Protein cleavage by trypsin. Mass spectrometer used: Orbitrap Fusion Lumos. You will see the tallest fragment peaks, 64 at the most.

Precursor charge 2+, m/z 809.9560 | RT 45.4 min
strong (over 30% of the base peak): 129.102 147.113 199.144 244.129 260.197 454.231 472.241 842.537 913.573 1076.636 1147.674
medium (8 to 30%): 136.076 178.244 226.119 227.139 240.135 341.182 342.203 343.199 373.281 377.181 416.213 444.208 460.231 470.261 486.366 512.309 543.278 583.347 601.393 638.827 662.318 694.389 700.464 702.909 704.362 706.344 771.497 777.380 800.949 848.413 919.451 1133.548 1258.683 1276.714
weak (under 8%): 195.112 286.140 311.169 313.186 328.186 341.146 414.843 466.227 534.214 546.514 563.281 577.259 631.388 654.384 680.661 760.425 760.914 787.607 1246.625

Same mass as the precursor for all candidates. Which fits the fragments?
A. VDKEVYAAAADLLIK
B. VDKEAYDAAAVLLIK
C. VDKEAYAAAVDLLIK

Choose C, VDKEAYAAAVDLLIK. Tally of matched b and y ions: 13 for A, 16 for B and 24 for C.

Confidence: 99%
What each peak is:
147.113,y1
260.197,y2
373.281,y3
486.366,y4
601.393,y5
700.464,y6
771.497,y7
842.537,y8
913.573,y9
1076.636,y10
1147.674,y11
1276.714,y12
702.909,y13++
760.425,y14++
343.199,b3
472.241,b4
543.278,b5
706.344,b6
777.380,b7
848.413,b8
919.451,b9
460.231,b9++
1133.548,b11
1246.625,b12
129.102,y1-H2O
694.389,y13-NH3++
454.231,b4-H2O
800.949,precursor-H2O++
244.129,internal-DK
286.140,internal-AVD
313.186,internal-AAAV
328.186,internal-VDL
342.203,internal-DLL
377.181,internal-AYAA
444.208,internal-DKEA
136.076,imm(Y)